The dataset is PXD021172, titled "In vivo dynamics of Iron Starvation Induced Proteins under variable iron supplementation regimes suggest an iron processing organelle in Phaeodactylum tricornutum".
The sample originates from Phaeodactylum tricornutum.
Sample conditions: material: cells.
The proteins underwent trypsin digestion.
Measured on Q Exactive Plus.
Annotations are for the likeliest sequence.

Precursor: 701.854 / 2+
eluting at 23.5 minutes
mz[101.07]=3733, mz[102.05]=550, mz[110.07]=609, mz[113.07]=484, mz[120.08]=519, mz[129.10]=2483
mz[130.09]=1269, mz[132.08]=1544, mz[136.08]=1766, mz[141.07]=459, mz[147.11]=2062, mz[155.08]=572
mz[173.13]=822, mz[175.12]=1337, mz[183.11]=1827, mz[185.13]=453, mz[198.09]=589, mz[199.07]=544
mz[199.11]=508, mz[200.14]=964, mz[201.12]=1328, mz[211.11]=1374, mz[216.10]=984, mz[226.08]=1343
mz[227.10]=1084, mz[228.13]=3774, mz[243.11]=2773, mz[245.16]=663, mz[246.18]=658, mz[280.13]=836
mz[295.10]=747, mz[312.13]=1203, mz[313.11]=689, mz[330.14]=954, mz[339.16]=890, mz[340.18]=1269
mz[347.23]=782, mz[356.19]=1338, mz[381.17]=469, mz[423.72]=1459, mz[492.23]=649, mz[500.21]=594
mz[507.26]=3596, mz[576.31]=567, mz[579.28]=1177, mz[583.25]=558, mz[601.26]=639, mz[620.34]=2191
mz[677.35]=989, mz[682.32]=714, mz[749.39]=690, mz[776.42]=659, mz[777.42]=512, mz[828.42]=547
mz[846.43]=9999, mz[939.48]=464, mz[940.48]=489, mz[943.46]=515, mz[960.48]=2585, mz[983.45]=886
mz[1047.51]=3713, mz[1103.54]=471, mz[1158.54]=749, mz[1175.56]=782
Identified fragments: y1+ +K 147.11, y2+ +V 246.18, y3+ +T 347.23, y4+ +C(+57.02) 507.26, y5+ +I 620.34, y7+ +PE 846.43, y7++ 423.72, y8+ +N 960.48, y9+ +S 1047.51, y10+ +Q 1175.56, b2+ +IN 228.13, b3+ +Q 356.19, y1-H2O+ 129.10, y1-NH3+ 130.09, y7-H2O+ 828.42, y10-NH3+ 1158.54, y10-H2O++ 579.28, b2-NH3+ 211.11, b3-NH3+ 339.16, a2+ 200.14, TV-CO internal 173.13, TV-H2O internal 183.11, QS-H2O internal 198.09, PE-CO internal 199.11, TV internal 201.12, QS internal 216.10, PE internal 227.10, NQ internal 243.11, NQS-H2O internal 312.13, NQS internal 330.14, PEI internal 340.18, PEIC(+57.02)T internal 601.26, imm. Q 101.07, imm. E 102.05
Top candidate: INQSNPEIC(+57.02)TVK - 99%
PTMs: carbamidomethylation on C9; Molecular formula: C58H99N17O21S; Monoisotopic mass: 1401.6922 Da; Bonds covered: 9 of 11; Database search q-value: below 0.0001